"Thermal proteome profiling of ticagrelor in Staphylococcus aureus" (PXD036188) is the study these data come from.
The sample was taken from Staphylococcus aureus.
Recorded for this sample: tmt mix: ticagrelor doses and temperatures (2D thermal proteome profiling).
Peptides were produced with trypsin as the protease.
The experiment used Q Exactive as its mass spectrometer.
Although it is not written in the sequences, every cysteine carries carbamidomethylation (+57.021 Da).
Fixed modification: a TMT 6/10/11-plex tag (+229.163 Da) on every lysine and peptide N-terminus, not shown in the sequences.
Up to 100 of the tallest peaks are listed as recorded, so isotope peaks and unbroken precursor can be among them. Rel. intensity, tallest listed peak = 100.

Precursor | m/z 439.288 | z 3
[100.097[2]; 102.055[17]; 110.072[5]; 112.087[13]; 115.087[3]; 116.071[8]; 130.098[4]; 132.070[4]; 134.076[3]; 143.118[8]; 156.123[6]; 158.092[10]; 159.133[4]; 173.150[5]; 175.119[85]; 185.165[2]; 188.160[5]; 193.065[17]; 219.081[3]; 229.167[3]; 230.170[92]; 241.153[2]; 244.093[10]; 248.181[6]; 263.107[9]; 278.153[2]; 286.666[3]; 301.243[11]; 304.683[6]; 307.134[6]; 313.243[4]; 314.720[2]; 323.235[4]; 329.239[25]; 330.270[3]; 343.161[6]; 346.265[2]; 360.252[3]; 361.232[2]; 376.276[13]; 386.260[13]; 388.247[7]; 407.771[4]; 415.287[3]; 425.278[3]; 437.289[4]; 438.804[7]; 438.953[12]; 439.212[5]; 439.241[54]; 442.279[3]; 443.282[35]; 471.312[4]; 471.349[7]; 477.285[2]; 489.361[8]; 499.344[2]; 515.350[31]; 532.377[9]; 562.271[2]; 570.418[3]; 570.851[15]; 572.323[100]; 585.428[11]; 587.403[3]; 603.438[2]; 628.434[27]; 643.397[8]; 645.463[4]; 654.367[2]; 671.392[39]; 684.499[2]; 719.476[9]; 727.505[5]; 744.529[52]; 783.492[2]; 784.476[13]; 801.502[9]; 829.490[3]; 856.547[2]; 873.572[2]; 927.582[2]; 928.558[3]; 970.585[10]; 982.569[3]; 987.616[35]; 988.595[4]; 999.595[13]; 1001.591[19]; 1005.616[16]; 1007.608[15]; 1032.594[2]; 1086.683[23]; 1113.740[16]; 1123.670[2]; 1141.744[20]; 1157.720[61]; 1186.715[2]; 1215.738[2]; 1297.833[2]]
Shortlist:
  VNEVIKR 99%
Modified residues: only the fixed ones; Chemical formula: C53[13C]8H108N14[15N]2O15; Calculated mass: 1314.8389 Da; Protein: Catabolite control protein A (ccpA, P67655); Protein positions: 37-43; Measured neutral mass: 1314.842 Da; Order taken from the database: none
Assignments: 572.323 b3, 230.170 whole tag, 175.119 y1, 744.529 y4, 671.392 b4, 443.282 b2, 987.616 y6, 515.350 y2-NH3, 628.434 y3-NH3, 329.239 b1, 1141.744 b6, 102.055 imm(E), 1113.740 a6, 112.087 imm(R-NH3), 784.476 b5, 301.243 a1, 244.093 internal NE, 970.585 y6-NH3, 158.092 y1-NH3, 532.377 y2, 643.397 a4, 471.349 internal IK, 343.161 internal NEV, 727.505 y4-NH3, 645.463 y3, 437.289 y5 2+, 323.235 y3 2+, 570.418 internal VIK, 415.287 a2, 856.547 y5-NH3, 314.720 y3-NH3 2+, 654.367 b4-NH3, 873.572 y5